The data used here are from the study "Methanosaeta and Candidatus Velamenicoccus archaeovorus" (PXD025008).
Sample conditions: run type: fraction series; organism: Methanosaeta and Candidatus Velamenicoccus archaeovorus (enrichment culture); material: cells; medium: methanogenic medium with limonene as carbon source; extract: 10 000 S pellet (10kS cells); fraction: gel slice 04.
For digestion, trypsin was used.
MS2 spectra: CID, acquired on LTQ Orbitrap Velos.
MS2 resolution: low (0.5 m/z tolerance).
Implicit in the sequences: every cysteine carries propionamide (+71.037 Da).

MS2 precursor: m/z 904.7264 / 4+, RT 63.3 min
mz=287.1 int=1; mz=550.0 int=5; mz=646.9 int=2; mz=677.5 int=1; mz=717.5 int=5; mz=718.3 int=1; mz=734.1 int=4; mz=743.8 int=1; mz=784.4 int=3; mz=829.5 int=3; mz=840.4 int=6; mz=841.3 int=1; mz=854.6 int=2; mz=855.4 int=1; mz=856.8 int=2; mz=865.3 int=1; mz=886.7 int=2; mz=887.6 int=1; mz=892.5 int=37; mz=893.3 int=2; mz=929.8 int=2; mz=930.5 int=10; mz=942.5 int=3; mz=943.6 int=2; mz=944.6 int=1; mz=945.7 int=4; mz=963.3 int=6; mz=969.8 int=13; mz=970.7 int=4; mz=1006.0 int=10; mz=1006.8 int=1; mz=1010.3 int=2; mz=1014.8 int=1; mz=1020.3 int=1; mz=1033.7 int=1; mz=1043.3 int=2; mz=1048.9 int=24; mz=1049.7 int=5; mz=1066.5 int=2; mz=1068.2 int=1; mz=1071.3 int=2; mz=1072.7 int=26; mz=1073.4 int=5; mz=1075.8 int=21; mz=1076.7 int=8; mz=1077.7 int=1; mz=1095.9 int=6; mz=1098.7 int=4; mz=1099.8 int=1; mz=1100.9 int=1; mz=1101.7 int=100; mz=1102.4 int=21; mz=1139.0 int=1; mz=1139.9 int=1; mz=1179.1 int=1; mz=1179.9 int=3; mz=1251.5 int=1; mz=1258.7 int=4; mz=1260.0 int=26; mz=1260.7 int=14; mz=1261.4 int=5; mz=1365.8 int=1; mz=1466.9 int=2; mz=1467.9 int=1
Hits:
- SGGISAEQVIRPTGIPDPEILVKPTN[Deamidated]GQVEDLER: 75%
- something unlisted: 25%
Neutral mass: 3614.876 Da
Fragment annotation: {"y8+": 945.7, "y11+": 1258.7, "y15++": 856.8, "y17++": 969.8, "y17+++": 646.9, "y19++": 1075.8, "y19+++": 717.5, "y23++": 1260.0, "y24+++": 892.5, "y27+++": 1006.0, "y28+++": 1048.9, "y29+++": 1072.7, "y30+++": 1101.7, "b9+": 829.5, "b10+": 942.5, "b11+": 1098.7, "b11++": 550.0, "b15++": 734.1, "b23++": 1179.9, "b10+ isotope": 943.6, "b11+ isotope": 1099.8}